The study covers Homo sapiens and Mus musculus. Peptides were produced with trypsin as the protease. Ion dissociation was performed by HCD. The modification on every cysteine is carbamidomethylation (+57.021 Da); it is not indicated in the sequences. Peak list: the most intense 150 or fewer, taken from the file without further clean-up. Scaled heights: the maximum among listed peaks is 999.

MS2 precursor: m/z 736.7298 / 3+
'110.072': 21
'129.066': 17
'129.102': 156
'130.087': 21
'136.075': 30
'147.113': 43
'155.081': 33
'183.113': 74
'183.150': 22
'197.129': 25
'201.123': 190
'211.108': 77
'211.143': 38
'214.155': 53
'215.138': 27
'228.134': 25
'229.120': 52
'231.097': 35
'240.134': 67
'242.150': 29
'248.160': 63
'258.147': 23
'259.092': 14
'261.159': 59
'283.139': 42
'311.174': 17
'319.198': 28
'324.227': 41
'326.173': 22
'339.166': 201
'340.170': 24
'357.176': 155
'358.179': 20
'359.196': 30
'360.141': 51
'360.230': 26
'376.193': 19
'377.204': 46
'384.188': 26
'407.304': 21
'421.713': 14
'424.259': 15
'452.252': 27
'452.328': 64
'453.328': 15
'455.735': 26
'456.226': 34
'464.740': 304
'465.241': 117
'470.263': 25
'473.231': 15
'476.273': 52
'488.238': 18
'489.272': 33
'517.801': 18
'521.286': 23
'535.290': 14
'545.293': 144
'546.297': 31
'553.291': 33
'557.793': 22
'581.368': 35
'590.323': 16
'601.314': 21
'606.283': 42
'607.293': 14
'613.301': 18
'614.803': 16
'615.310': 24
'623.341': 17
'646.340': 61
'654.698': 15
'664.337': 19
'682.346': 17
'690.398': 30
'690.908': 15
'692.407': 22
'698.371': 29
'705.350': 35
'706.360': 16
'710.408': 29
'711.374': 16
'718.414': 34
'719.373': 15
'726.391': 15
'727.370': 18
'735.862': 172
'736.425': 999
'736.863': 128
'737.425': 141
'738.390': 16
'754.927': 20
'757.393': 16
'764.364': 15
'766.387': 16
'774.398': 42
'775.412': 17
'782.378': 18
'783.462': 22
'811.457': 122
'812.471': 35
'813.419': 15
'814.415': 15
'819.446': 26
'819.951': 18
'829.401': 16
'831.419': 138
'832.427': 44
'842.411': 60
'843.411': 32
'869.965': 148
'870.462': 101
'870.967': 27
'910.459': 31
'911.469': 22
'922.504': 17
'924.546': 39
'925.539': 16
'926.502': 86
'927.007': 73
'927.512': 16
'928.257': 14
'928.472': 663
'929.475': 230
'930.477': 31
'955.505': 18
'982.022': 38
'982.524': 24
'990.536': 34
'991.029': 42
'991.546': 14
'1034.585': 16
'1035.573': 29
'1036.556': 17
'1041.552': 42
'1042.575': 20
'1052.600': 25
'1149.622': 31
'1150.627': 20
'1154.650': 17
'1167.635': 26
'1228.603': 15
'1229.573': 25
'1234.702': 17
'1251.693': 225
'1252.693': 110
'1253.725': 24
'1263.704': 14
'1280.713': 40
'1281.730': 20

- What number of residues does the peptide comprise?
  20 residues.

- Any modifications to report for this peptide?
  None to report.

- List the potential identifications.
  EVQITEEKPLLPGQTPETAK - secure

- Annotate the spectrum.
  129.102,y(1)-H2O
130.087,y(1)-NH3
147.113,y(1)
155.081,internal PG
183.150,internal PL-CO
197.129,internal IT-H2O
201.123,a(2)
211.108,b(2)-H2O
211.143,internal PL
214.155,internal QI-CO
215.138,internal IT
228.134,internal VQ
229.120,b(2)
231.097,internal TE
240.134,internal EK-H2O
242.150,internal QI
258.147,internal EK
259.092,internal EE
283.139,internal PGQ
319.198,y(3)
324.227,internal PLL
339.166,b(3)-H2O
340.170,b(3)-H2O M+1
357.176,b(3)
358.179,b(3) M+1
360.141,internal TEE
384.188,internal PGQT
452.252,b(4)-H2O
455.735,y(9)-H2O++
456.226,y(9)-NH3++
464.740,y(9)++
465.241,y(9)++ M+1
470.263,b(4)
488.238,internal TEEK
521.286,y(10)++
545.293,y(5)
546.297,y(5) M+1
646.340,y(6)
682.346,b(6)-H2O
690.398,y(13)++
754.927,y(14)++
774.398,y(7)
819.446,y(15)++
819.951,y(15)++ M+1
829.401,b(7)
831.419,y(8)
832.427,y(8) M+1
869.965,y(16)++
870.462,y(16)++ M+1
870.967,y(16)++ M+2
910.459,y(9)-H2O
911.469,y(9)-H2O M+1
926.502,y(17)++
927.007,y(17)++ M+1
927.512,y(17)++ M+2
928.472,y(9)
929.475,y(9) M+1
930.477,y(9) M+2
982.022,y(18)-NH3++
982.524,y(18)-NH3++ M+1
990.536,y(18)++
991.029,y(18)++ M+1
1041.552,y(10)
1149.622,b(10)-H2O
1150.627,b(10)-H2O M+1
1154.650,y(11)
1167.635,b(10)
1251.693,y(12)
1252.693,y(12) M+1
1280.713,b(11)

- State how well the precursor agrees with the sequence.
  A theoretical m/z of 736.7301 puts the error at -0.4 ppm.

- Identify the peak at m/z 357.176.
  m/z 357.176 is b(3): the first 3 residues (EVQ), charge 1+.

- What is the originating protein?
  Protein NDRG2 (Ndrg2, Q9QYG0, Mus musculus), residues 6 to 25 (shared; other genes: 1).

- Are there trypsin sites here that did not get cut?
  None present.